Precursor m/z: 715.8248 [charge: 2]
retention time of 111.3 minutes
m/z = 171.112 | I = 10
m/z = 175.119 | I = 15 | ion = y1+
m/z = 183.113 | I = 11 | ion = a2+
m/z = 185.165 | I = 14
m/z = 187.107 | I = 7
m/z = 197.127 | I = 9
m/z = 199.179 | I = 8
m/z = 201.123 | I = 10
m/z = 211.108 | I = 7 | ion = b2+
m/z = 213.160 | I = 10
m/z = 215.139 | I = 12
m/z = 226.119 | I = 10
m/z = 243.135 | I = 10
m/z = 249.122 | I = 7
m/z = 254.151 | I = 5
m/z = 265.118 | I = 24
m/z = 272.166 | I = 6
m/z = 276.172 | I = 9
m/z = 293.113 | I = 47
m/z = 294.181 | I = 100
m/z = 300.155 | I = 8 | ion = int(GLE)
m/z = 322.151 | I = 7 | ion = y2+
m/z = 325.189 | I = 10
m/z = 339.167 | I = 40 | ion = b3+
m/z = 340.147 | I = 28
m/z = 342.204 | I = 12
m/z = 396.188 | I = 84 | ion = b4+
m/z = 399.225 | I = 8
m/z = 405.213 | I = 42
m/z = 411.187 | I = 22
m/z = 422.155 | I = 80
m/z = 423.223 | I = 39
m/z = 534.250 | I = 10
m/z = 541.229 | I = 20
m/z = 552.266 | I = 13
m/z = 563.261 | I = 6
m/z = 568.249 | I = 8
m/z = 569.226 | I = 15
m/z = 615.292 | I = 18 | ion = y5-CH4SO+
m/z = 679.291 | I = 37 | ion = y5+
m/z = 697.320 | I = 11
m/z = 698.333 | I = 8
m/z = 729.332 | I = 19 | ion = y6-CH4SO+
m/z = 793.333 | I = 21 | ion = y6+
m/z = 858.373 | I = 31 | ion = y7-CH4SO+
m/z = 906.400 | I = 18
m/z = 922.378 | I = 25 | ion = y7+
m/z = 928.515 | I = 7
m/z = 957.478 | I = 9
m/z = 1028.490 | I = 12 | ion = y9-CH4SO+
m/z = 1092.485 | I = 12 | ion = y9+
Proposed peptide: (-17.03)-QVQGLENPMEM(+15.99)R
How sure: 75%
Runners-up: (-17.03)-QVQGLENPM(+15.99)EMR (20%)
From protein: Large ribosomal subunit protein uL29 (rpmC, P56613)
Protein positions: 40-51
Species: Aquifex aeolicus

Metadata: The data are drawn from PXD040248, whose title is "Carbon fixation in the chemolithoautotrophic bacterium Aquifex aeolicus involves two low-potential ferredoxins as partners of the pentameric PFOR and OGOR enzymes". The sample was sourced from Aquifex aeolicus. The peptides result from digestion with trypsin. Fragmentation was carried out by HCD, with Q Exactive as the instrument.